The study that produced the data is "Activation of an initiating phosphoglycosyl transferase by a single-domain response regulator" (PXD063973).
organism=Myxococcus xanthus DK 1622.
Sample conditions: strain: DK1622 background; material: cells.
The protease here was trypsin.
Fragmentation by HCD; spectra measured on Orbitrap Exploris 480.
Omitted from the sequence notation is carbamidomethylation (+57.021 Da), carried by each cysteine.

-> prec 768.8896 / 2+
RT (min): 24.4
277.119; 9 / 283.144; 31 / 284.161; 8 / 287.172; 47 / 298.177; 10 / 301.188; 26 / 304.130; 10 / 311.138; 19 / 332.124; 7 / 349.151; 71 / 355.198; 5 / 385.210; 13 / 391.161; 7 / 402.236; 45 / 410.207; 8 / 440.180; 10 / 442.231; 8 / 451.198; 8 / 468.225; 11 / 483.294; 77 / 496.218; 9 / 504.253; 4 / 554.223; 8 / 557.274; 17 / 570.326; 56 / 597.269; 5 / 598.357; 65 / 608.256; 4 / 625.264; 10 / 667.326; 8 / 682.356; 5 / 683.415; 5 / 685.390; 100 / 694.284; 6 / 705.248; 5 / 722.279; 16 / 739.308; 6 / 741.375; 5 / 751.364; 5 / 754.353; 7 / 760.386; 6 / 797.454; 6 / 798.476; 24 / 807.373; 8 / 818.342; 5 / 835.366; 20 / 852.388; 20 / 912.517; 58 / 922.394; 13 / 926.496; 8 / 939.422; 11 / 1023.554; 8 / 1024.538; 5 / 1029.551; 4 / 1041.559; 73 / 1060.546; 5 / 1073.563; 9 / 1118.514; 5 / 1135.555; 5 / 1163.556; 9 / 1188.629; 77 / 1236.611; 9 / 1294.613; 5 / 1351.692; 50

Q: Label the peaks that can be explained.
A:
* 301.188 = y3
* 402.236 = y4
* 598.357 = y6
* 685.390 = y7
* 798.476 = y8
* 912.517 = y9
* 1041.559 = y10
* 1188.629 = y11
* 1351.692 = y12
* 349.151 = b3
* 496.218 = b4
* 625.264 = b5
* 739.308 = b6
* 852.388 = b7
* 939.422 = b8
* 284.161 = y3-NH3
* 385.210 = y4-NH3
* 483.294 = y5-H2O
* 1023.554 = y10-H2O
* 1024.538 = y10-NH3
* 332.124 = b3-NH3
* 722.279 = b6-NH3
* 835.366 = b7-NH3
* 922.394 = b8-NH3
* 1118.514 = b10-NH3
* 468.225 = a4
* 597.269 = a5
* 277.119 = int FE
* 283.144 = int YF-CO
* 287.172 = int TGK
* 298.177 = int ISP
* 311.138 = int YF
* 355.198 = int PVTG
* 391.161 = int FEN
* 440.180 = int YFE
* 554.223 = int YFEN

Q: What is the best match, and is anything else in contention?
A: GQYFENISPVTGKP
Confidence: 99%

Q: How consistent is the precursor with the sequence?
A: Calc. m/z 768.8883, error +1.7 ppm.